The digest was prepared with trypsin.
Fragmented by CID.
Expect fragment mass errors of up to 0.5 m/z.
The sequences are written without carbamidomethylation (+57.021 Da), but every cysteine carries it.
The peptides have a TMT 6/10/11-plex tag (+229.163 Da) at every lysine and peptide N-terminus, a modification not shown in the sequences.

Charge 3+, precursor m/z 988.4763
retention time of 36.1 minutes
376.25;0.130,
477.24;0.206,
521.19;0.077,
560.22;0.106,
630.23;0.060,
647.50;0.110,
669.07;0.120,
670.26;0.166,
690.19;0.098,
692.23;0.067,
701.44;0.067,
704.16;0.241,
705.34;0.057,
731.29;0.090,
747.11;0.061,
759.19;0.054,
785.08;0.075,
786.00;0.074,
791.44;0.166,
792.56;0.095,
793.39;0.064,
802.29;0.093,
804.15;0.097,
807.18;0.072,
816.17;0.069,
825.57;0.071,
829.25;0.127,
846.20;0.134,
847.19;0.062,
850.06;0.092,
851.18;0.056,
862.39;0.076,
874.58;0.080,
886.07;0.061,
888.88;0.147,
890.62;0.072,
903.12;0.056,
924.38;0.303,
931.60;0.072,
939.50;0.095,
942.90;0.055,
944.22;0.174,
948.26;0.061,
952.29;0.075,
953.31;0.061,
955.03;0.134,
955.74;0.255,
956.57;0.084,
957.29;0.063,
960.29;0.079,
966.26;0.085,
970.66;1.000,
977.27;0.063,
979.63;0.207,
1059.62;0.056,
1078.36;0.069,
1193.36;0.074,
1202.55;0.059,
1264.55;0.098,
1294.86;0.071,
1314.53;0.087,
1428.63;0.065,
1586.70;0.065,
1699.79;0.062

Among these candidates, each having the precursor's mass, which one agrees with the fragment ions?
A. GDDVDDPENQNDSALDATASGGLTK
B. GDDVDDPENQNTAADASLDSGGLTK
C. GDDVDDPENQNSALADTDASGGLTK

C (GDDVDDPENQNSALADTDASGGLTK).

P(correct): 99%
Labelled peaks:
mz,ion
376.25,y1
477.24,y2
647.50,y4
731.29,b5
791.44,y6
792.56,y6 13C
825.57,y15(2+)
829.25,b6-NH3
846.20,b6
847.19,b6 13C
862.39,y7
886.07,b15(2+)
1059.62,y19(2+)
1264.55,y11
1314.53,b10
1428.63,b11
1586.70,b13
1699.79,b14